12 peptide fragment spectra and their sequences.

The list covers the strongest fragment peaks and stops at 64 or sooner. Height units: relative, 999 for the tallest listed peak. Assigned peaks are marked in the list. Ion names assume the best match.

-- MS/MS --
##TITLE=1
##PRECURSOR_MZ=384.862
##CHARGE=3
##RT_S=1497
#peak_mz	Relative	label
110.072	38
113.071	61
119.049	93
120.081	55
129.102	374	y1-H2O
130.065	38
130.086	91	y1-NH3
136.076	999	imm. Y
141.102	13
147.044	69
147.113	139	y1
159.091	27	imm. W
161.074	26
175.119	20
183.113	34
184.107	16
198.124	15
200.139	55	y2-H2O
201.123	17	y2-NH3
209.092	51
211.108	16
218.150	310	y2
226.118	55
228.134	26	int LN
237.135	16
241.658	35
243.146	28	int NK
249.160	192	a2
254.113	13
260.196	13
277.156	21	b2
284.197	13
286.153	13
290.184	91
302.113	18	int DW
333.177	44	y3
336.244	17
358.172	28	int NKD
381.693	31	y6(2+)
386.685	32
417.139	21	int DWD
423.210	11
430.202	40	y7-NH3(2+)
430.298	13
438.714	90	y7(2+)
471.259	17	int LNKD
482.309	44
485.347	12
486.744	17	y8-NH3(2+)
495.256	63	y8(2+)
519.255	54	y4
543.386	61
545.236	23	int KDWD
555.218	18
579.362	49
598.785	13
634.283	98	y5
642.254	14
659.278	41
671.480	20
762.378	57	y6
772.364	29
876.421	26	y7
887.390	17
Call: YLNKDWDAK (very strong, 99%)

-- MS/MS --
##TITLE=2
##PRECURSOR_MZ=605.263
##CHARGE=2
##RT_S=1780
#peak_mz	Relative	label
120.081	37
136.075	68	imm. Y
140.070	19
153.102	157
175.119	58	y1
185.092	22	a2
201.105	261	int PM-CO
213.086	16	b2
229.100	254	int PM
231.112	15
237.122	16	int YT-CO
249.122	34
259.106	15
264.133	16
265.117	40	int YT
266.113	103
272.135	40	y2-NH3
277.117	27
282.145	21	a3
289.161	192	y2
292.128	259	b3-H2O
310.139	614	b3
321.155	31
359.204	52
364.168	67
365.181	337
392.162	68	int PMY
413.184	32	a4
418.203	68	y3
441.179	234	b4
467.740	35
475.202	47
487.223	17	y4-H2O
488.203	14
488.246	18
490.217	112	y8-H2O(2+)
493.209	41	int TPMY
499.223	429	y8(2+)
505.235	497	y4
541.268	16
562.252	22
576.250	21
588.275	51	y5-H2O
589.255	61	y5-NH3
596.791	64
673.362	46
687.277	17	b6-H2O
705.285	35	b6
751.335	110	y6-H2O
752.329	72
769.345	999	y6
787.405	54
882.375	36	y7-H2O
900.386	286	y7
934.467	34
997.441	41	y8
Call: [-17.0265]-QTPMYTSENR (very strong, 99%)

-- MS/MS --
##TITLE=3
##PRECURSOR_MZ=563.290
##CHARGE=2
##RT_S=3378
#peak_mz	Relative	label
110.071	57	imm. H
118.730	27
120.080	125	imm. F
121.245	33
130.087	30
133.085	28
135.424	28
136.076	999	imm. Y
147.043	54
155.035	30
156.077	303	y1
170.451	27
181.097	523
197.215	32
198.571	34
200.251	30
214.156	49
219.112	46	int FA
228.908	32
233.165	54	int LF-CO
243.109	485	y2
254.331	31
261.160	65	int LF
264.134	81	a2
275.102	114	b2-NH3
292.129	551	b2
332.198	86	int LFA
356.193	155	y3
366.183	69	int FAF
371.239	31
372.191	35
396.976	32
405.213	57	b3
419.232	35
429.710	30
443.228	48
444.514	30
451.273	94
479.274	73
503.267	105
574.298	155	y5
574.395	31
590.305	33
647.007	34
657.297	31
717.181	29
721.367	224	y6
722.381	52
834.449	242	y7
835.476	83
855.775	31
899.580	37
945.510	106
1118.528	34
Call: YQLFAFISH (very strong, 99%)

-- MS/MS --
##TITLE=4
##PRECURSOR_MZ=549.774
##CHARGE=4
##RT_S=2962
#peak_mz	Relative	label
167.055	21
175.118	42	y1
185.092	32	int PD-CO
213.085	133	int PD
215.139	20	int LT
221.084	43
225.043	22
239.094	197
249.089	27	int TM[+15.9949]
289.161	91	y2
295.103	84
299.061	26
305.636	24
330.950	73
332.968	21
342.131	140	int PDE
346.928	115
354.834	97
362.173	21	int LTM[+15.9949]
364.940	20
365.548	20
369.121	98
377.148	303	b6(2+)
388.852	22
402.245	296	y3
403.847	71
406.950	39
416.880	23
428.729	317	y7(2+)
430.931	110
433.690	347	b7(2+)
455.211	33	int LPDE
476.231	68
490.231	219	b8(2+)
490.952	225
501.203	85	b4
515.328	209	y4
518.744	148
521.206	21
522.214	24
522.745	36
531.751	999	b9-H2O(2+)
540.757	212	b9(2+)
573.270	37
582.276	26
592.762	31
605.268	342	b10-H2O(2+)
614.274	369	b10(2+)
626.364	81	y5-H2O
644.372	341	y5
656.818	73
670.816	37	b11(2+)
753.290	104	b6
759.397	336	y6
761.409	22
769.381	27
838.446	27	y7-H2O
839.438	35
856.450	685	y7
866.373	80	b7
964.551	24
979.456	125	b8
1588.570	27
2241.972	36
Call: RNDDHDLLTM[+15.9949]LPDEILNR (very strong, 99%)

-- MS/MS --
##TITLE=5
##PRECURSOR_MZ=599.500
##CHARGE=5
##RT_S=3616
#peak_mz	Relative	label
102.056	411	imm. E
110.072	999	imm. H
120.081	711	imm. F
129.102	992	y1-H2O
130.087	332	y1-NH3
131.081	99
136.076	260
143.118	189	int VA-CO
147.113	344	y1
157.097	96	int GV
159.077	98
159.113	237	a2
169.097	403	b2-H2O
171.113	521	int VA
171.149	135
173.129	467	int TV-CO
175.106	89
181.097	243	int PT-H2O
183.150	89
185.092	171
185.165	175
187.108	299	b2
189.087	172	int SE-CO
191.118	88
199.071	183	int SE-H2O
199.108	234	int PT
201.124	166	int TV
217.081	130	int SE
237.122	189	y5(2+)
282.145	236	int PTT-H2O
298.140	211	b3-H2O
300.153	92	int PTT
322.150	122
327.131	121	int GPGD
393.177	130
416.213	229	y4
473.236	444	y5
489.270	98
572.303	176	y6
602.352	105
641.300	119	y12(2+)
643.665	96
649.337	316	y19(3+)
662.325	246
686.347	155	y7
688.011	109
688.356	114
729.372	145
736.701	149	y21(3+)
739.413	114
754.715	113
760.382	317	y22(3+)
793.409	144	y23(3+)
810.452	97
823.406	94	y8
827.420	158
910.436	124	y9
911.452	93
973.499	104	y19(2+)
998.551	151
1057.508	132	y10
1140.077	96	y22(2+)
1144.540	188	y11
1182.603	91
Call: VSEPTTVAFDVRPGGVVHSFSHNVGPGDK picked at isotope +1 (strong, 90%)

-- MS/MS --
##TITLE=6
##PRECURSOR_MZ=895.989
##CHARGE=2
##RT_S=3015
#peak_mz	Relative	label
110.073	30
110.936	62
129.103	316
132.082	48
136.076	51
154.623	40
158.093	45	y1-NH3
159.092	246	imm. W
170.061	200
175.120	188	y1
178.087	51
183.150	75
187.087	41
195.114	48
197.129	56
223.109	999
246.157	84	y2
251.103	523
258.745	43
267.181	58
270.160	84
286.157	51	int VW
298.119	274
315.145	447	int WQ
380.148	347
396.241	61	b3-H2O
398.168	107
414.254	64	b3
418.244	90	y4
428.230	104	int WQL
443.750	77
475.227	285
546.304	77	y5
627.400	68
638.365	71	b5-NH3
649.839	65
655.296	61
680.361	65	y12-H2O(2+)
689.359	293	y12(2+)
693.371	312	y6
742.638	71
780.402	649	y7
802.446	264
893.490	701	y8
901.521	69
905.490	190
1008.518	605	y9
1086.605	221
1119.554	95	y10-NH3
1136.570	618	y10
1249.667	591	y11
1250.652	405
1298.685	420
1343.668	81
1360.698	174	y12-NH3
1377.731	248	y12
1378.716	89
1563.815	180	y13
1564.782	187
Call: KVWQLQDLSFQTAAR (very strong, 99%)

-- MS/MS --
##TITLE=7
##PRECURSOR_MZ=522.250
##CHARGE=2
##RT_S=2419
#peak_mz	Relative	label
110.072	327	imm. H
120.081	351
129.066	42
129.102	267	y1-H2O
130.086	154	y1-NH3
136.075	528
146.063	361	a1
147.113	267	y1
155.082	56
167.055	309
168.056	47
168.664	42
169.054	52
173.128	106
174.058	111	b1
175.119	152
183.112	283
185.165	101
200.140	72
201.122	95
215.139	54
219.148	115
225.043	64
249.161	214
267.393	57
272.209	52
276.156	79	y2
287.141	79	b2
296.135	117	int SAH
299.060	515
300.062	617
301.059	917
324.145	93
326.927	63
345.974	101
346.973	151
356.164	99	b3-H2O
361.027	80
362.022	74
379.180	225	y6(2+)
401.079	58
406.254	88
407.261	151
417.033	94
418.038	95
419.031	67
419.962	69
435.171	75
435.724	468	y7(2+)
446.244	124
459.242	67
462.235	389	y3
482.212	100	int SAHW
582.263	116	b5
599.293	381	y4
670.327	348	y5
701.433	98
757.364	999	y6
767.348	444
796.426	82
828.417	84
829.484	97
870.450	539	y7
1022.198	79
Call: [+42.0106]-MLSAHWEK (strong, 90%)

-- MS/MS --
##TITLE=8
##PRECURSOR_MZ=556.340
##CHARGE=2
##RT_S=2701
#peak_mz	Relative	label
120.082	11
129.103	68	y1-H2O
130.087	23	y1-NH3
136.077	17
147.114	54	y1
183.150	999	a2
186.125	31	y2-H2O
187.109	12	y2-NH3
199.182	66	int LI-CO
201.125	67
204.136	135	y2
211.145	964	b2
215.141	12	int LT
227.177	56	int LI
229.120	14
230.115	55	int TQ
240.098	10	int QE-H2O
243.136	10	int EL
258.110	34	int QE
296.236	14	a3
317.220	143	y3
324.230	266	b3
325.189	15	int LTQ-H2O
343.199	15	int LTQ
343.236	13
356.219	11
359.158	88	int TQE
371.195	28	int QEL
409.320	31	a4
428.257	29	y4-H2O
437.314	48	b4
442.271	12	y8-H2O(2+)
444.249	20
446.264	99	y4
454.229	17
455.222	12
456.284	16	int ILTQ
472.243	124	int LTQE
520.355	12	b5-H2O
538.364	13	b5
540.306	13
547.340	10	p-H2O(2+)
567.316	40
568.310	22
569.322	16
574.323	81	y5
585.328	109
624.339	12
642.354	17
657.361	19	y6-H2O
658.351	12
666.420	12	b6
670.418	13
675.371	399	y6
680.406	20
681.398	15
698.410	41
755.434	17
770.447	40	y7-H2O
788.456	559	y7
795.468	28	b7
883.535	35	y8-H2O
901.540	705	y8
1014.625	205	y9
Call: PLILTQELGK (very strong, 99%)

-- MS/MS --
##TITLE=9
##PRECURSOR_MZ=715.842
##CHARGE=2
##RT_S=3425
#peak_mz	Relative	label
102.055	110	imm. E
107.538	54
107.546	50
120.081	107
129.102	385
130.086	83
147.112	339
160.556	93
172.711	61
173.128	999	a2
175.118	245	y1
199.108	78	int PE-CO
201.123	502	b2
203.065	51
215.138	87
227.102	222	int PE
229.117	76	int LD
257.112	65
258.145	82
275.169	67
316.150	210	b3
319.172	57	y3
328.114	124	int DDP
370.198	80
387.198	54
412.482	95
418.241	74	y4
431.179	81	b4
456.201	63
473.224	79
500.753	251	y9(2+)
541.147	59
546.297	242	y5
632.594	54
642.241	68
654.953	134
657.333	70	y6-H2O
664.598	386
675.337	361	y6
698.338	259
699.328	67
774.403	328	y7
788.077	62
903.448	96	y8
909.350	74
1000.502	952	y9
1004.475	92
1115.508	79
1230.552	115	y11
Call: SLDDPEVEQVSGR (very strong, 99%)

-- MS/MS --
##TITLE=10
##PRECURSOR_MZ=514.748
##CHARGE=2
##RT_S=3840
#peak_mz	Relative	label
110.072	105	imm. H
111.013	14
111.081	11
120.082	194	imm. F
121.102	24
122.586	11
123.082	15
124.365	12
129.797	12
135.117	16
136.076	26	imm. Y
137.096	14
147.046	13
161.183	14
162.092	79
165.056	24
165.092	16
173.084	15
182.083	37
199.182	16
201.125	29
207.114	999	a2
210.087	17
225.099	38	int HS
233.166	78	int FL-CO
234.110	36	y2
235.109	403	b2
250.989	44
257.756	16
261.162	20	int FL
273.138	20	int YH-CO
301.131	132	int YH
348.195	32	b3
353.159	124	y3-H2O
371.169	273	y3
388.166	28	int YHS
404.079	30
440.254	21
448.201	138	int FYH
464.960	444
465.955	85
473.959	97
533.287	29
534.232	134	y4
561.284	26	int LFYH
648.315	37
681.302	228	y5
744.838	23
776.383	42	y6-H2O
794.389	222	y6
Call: SFLFYHSQ (very strong, 98%)

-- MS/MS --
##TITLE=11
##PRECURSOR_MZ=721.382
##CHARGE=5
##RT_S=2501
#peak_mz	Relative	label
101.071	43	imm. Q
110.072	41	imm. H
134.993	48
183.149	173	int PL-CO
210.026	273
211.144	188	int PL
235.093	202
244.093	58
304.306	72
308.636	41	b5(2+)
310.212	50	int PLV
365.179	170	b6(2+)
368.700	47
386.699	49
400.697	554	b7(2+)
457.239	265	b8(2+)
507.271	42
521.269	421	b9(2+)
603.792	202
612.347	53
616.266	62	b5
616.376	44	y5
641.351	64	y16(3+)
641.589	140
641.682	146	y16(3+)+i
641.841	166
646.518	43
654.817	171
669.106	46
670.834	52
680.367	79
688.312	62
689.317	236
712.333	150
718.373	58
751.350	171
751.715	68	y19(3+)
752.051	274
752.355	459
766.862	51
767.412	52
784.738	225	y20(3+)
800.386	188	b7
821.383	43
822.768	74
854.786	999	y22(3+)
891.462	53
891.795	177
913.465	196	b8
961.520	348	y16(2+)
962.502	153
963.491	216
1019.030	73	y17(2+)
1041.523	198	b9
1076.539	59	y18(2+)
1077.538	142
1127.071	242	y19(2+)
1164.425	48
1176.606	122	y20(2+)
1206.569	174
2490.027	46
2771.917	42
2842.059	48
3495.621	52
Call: HHPPM[+15.9949]IALQPLVTDDPTQVHHHQEVILVQTR (strong, 90%)

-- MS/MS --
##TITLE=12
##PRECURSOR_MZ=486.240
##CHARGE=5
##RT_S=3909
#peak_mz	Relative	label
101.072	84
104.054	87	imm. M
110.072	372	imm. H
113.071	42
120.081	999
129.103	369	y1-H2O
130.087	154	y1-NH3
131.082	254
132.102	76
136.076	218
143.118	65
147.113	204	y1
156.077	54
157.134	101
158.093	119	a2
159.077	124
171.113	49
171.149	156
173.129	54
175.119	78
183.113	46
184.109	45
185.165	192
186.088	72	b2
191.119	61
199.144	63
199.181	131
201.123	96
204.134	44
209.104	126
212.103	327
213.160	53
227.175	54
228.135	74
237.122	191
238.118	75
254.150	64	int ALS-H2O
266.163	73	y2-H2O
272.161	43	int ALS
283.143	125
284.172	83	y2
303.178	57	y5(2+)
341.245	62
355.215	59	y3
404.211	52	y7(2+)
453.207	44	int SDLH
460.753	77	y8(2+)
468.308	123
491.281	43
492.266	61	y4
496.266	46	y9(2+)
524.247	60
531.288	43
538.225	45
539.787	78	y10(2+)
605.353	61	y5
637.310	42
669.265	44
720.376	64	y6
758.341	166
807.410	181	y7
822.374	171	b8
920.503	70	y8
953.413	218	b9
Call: NAVAHVDDMPN[+0.9840]ALSALSDLHAHK (strong, 95%); else NAVAHVDDMPNALSALSDLHAHK picked at isotope +1 (very weak, 5%)
The 1 Da shift has two readings: isotope or deamidation.

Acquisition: The material is from Homo sapiens. Note that fragmentation was by HCD.